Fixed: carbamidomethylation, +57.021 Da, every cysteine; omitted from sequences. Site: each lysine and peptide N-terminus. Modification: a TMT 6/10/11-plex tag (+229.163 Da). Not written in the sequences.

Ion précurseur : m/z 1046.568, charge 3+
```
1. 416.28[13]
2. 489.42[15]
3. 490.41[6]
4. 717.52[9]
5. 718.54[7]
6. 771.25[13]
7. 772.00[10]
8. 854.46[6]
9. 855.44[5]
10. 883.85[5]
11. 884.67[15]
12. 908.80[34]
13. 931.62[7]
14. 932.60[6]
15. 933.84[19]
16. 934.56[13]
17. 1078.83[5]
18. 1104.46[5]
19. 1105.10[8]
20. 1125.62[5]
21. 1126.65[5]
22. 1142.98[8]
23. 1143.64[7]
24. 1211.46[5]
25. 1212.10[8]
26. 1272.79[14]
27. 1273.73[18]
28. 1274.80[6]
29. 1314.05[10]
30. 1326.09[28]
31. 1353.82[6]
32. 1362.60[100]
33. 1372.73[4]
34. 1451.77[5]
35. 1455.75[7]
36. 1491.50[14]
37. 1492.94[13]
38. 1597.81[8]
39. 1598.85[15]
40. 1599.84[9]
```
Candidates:
- WPPEDEISKPEVPEDVDLDLK: highly likely
Monoisotopic mass: 3136.6788 Da; Share of listed intensity explained: 27%; Bonds covered: 7 of 20; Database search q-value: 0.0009; Organism: Homo sapiens; Neutral mass: 3136.682 Da
Fragment matches:
  416.28 b1
  489.42 y2
  490.41 y2 iso1
  717.52 y4
  771.25 b9^2+
  854.46 b5
  931.62 y6
  933.84 b12^2+
  1142.98 y16^2+
  1211.46 b17^2+
  1272.79 y9
  1353.82 y10-H2O
  1372.73 b20-H2O^2+
  1597.81 y12

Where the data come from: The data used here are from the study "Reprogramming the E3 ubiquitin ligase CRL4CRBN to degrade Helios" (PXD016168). The origin of the sample is Homo sapiens. Conditions of this sample: run type: fraction series; strain: Jurkat; material: cells; health: T-cell acute lymphoblastic leukemia cell line; time: 4 hours; tmt channels: vehicle (DMSO) x3, ALV1 1 µM, ALV2 1 µM; fraction: 7. For digestion, trypsin was used. The spectra come from Orbitrap Fusion Lumos, and fragmentation was by CID. The fragment scans are low resolution (about ±0.5 m/z).